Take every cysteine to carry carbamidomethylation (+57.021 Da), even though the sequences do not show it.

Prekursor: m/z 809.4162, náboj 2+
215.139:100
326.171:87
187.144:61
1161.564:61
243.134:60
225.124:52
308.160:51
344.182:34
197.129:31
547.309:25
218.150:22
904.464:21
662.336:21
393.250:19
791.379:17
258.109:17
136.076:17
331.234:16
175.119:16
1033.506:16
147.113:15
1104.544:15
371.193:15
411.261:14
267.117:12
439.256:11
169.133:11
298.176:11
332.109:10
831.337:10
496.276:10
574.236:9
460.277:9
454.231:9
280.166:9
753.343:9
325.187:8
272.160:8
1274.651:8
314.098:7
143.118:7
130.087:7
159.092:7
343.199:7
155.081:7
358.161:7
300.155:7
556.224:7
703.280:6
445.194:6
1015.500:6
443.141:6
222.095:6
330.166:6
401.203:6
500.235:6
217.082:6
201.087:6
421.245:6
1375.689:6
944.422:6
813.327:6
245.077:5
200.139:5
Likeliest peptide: ELTIGAELEDSEIAK (confidence 0.99)
Modifications: none; Elemental formula: C69H116N16O28; Precursor mass error: +2.1 ppm; Explained intensity: 66%; Cleavages seen: 13 of 14; Protein: Protein S100-A6 (S100A6, O77691); Protein's organism: Equus caballus; Stretches of unproven order: E1-L2
Annotated peaks:
215.139:100 "a(2)+"
326.171:87 "b(3)-H2O+"
187.144:61 "unknown"
1161.564:61 "y(11)+"
243.134:60 "b(2)+"
225.124:52 "b(2)-H2O+"
308.160:51 "unknown"
344.182:34 "b(3)+"
197.129:31 "unknown"
547.309:25 "y(5)+"
218.150:22 "y(2)+"
904.464:21 "y(8)+"
662.336:21 "y(6)+"
393.250:19 "unknown"
791.379:17 "y(7)+"
258.109:17 "internal GAE"
136.076:17 "unknown"
331.234:16 "y(3)+"
175.119:16 "unknown"
1033.506:16 "y(9)+"
147.113:15 "y(1)+"
1104.544:15 "y(10)+"
371.193:15 "internal IGAE"
411.261:14 "unknown"
267.117:12 "unknown"
439.256:11 "b(4)-H2O+"
169.133:11 "unknown"
298.176:11 "unknown"
332.109:10 "internal EDS"
831.337:10 "unknown"
496.276:10 "b(5)-H2O+"
574.236:9 "unknown"
460.277:9 "y(4)+"
454.231:9 "unknown"
280.166:9 "unknown"
753.343:9 "unknown"
325.187:8 "unknown"
272.160:8 "internal TIG"
1274.651:8 "y(12)+"
314.098:7 "internal EDS-H2O"
143.118:7 "unknown"
130.087:7 "y(1)-NH3+"
159.092:7 "unknown"
343.199:7 "internal TIGA"
155.081:7 "unknown"
358.161:7 "internal LED"
300.155:7 "unknown"
556.224:7 "unknown"
703.280:6 "unknown"
445.194:6 "internal LEDS"
1015.500:6 "y(9)-H2O+"
443.141:6 "unknown"
222.095:6 "unknown"
330.166:6 "internal SEI"
401.203:6 "internal SEIA"
500.235:6 "unknown"
217.082:6 "internal SE"
201.087:6 "internal AE"
421.245:6 "unknown"
1375.689:6 "y(13)+"
944.422:6 "unknown"
813.327:6 "unknown"
245.077:5 "internal ED"
200.139:5 "y(2)-H2O+"

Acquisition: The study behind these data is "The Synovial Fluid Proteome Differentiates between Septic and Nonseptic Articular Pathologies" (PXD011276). The sample derives from Equus caballus. Synovial fluid treated with hyaluronidase, low-abundance proteins enriched with ProteoMiner beads, on-bead trypsin digestion with RapiGest; nano-LC C18 2 h gradient, Q Exactive HF positive DDA top12 HCD; Progenesis QI label-free quantification. Experimental condition: material: synovial fluid; health: osteoarthritis; extract: ProteoMiner low-abundance protein enrichment, on-bead tryptic digest. The protease used was trypsin.